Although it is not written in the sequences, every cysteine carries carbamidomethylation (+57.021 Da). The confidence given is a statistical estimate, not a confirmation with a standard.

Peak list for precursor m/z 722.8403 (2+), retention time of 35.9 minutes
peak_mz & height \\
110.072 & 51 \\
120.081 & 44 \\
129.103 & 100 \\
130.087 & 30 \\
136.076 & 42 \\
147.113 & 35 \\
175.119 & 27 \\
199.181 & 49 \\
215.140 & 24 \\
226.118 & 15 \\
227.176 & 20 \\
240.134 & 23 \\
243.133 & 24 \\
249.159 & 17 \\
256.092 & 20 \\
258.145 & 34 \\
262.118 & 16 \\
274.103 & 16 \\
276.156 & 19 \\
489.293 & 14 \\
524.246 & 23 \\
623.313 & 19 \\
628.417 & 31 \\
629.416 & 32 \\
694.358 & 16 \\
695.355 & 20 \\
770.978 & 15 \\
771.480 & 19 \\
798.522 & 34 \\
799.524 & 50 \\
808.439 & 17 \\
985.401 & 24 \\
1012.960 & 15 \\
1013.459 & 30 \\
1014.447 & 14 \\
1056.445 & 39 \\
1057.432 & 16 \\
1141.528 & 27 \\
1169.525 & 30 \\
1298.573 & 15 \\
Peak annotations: y1 = 147.113, y2 = 276.156, b2 = 262.118, b7 = 985.401, b8 = 1056.445, b9 = 1169.525, b10 = 1298.573, y1-H2O = 129.103, y1-NH3 = 130.087, y2-H2O = 258.145, a9 = 1141.528, immonium F = 120.081
Leading candidate: (+43.01)-AFMCRFEALEK
Match confidence: leaning

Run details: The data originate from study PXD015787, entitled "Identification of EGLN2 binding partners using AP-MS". Sampled organism(s): Homo sapiens. The sample: material: cell lysate GST pull-down; extract: GST affinity purification, tryptic peptides. The enzyme used for digestion was trypsin. For these measurements the instrument was Q Exactive and fragmentation was done by HCD.